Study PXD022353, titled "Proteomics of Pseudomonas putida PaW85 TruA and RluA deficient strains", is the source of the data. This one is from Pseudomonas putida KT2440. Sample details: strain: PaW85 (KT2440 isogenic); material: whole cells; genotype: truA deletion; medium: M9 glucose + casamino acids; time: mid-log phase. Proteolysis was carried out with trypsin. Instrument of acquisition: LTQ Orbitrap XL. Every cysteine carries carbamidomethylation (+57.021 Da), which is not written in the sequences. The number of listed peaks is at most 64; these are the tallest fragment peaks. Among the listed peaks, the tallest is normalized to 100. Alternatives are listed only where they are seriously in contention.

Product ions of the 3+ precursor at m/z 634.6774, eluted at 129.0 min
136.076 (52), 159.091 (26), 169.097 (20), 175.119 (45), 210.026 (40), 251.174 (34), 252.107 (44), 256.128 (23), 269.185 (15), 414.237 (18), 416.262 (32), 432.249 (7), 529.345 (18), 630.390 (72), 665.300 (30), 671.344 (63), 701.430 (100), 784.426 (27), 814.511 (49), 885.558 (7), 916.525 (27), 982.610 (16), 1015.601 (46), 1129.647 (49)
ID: SSPQHQPASPALATLIQR 0.99
Formula: C82H136N26O26 | Monoisotopic mass: 1901.0119 Da | Precursor error: -0.8 ppm | Bond coverage: 9 of 17 | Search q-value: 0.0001 | Protein match: Class 3 aminotransferase (PP_4154, Q88FE3) | Species: Pseudomonas putida
What each peak is: 701.430 -> y6, 630.390 -> y5, 814.511 -> y7, 175.119 -> y1, 416.262 -> y3, 665.300 -> b6, 256.128 -> internal PAS, 169.097 -> internal PA, 529.345 -> y4, 982.610 -> y9, 885.558 -> y8